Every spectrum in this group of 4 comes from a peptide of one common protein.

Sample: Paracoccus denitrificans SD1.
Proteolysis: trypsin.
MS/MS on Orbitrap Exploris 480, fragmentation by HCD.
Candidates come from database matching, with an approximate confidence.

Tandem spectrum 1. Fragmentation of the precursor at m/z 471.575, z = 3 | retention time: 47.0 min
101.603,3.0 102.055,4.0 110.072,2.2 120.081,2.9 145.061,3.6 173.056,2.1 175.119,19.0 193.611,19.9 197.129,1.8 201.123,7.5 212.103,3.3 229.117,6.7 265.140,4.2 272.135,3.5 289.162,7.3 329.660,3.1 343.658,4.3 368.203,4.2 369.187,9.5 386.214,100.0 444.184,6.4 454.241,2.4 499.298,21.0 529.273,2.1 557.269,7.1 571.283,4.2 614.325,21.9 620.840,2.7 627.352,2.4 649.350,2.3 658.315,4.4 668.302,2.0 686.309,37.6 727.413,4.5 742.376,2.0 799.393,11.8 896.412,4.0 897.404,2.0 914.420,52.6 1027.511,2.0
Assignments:
175.12	y(1) +R
289.16	y(2) +N
386.21	y(3) +P
193.61	y(3)++
499.30	y(4) +I
614.33	y(5) +D
727.41	y(6) +I
620.84	y(10)++
649.35	y(11)++ +G
173.06	b(2) +DG
444.18	b(4) +DR
557.27	b(5) +I
686.31	b(6) +E
343.66	b(6)++
799.39	b(7) +I
914.42	b(8) +D
1027.51	b(9) +I
272.14	y(2)-NH3
368.20	y(3)-H2O
369.19	y(3)-NH3
668.30	b(6)-H2O
896.41	b(8)-H2O
145.06	a(2)
529.27	a(5)
658.32	a(6)
201.12	internal-ID-CO
212.10	internal-PN
229.12	internal-ID
102.06	E immonium
Best candidate: DGDRIEIDIPNR
Estimated probability: 99%

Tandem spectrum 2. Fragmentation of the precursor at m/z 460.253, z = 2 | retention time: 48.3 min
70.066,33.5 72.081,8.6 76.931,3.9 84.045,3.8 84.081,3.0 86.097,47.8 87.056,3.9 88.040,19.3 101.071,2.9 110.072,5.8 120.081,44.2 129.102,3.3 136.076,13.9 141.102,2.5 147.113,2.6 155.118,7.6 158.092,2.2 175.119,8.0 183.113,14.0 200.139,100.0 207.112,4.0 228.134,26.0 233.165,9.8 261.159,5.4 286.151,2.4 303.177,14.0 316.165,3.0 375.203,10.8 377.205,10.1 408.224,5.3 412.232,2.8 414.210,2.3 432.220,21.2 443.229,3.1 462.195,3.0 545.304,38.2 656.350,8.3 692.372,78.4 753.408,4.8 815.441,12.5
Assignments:
175.12	y(1) +R
303.18	y(3) +AG
432.22	y(4) +E
545.30	y(5) +L
692.37	y(6) +F
228.13	b(2) +NL
375.20	b(3) +F
158.09	y(1)-NH3
286.15	y(3)-NH3
414.21	y(4)-H2O
87.06	a(1)
200.14	a(2)
233.17	internal-LF-CO
261.16	internal-LF
84.05	E-H2O immonium
86.10	L/I immonium
120.08	F immonium
Best candidate: NLFLEAGR
Estimated probability: 99%

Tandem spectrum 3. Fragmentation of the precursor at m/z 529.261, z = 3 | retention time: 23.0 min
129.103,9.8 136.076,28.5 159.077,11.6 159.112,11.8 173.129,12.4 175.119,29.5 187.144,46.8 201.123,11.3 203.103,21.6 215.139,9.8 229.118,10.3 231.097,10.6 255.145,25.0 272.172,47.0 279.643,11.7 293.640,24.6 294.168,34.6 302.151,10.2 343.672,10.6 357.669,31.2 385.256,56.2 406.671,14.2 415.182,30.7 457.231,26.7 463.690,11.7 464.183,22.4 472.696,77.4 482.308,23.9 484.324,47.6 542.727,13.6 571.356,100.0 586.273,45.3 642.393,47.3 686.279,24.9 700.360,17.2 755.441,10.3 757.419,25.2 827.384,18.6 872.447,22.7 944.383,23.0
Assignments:
175.12	y(1) +R
272.17	y(2) +P
385.26	y(3) +L
484.32	y(4) +V
571.36	y(5) +S
642.39	y(6) +A
757.42	y(7) +D
872.45	y(8) +D
294.17	b(2) +RH
457.23	b(3) +Y
229.12	b(3)++
586.27	b(4) +E
293.64	b(4)++
357.67	b(5)++ +Q
415.18	b(6)++ +D
944.38	b(7) +D
472.70	b(7)++
255.15	y(2)-NH3
406.67	b(6)-NH3++
463.69	b(7)-H2O++
464.18	b(7)-NH3++
542.73	b(9)-H2O++
159.08	internal-AS
136.08	Y immonium
Best candidate: RHYEQDDASVLPR
Estimated probability: 99%

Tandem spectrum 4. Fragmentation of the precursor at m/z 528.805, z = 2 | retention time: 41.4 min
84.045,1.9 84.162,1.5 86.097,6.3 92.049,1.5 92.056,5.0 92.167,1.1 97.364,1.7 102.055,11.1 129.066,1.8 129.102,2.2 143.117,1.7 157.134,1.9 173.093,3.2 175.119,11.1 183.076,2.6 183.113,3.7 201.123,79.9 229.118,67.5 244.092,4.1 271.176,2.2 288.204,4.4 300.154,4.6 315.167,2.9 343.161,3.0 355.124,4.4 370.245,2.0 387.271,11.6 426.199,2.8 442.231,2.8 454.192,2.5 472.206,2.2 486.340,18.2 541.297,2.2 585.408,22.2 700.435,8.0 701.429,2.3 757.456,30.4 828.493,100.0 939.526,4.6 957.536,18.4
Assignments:
175.12	y(1) +R
288.20	y(2) +I
387.27	y(3) +V
486.34	y(4) +V
585.41	y(5) +V
700.44	y(6) +D
757.46	y(7) +G
828.49	y(8) +A
957.54	y(9) +E
229.12	b(2) +VE
300.15	b(3) +A
472.21	b(5) +GD
271.18	y(2)-NH3
370.25	y(3)-NH3
939.53	y(9)-H2O
454.19	b(5)-H2O
201.12	a(2)
129.07	internal-AG
244.09	internal-AGD
343.16	internal-AGDV
84.05	E-H2O immonium
86.10	L/I immonium
102.06	E immonium
Best candidate: VEAGDVVVIR
Estimated probability: 99%

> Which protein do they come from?
Dihydroxy-acid dehydratase (ilvD, A1B673).

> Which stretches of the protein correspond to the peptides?
NLFLEAGR (231-238), RHYEQDDASVLPR (246-258), VEAGDVVVIR (471-480), DGDRIEIDIPNR (544-555).

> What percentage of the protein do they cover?
7% coverage, from 43 of 612 residues.